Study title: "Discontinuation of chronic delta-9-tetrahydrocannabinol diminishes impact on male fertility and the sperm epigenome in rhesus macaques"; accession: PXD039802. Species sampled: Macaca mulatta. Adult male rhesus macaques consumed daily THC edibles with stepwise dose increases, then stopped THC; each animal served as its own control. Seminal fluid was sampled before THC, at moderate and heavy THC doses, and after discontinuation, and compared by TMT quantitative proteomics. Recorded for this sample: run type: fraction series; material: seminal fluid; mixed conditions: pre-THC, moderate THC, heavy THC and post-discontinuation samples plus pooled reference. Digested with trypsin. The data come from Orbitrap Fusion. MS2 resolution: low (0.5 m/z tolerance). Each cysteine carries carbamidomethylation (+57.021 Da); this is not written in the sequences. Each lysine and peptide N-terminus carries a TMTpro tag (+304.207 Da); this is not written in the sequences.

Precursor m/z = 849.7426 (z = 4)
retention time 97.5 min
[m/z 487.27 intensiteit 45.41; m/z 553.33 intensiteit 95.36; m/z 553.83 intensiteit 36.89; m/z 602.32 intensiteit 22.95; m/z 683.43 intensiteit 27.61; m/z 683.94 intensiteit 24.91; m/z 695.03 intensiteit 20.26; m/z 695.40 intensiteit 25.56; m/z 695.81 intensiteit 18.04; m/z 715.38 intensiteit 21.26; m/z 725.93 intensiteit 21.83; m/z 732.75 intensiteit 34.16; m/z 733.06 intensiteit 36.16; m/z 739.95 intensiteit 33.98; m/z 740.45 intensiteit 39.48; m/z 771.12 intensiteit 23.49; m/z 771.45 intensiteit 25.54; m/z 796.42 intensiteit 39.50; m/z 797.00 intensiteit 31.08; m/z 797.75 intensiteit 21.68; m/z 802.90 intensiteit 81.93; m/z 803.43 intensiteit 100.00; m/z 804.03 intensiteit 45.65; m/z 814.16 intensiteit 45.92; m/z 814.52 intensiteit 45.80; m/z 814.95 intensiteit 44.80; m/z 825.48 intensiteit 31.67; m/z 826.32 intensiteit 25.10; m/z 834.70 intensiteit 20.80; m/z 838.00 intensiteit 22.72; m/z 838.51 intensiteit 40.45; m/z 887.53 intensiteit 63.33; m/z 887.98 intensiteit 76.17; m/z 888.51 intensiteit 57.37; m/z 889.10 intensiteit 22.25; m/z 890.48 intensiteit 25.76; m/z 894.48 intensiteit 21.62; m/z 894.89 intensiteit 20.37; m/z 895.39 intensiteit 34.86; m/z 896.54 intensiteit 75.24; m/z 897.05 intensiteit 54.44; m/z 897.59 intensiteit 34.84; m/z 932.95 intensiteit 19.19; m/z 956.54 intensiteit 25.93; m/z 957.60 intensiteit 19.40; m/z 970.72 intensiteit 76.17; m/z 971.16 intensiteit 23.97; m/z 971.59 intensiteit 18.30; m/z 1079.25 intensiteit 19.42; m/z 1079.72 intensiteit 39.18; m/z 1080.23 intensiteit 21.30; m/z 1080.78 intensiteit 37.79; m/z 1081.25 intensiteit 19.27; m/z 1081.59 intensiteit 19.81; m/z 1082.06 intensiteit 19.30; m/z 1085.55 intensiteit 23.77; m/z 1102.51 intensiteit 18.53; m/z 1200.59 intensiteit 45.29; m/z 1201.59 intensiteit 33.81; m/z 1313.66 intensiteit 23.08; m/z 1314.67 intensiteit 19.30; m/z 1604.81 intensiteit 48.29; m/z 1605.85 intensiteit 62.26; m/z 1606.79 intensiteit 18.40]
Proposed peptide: ITPGKPYILTVPGHLDEIQLDIQAR (secure)
Calculated mass: 3394.9474 Da
Explained intensity: 40%
Cleavages seen: 13 of 24
Measured neutral mass: 3394.941 Da
Residues the ladder does not order: I1-K5, P6-Y7, T10-V11, P12-G13, I18-Q19, I22-R25
Peak assignments: y4 = 487.27, b5^2 = 553.33, y5 = 602.32, b7^2 = 683.43, b14^3 = 695.40, y6 = 715.38, y12^2 = 725.93, b15^3 = 733.06, b8^2 = 739.95, b16^3 = 771.45, b9^2 = 796.42, y14^2 = 802.90, b17^3 = 814.16, b11^2 = 896.54, y8 = 956.54, y8 iso1 = 957.60, b21^3 = 970.72, y9 = 1085.55, y10 = 1200.59, y10 iso1 = 1201.59, y11 = 1313.66, y11 iso1 = 1314.67, y14 = 1604.81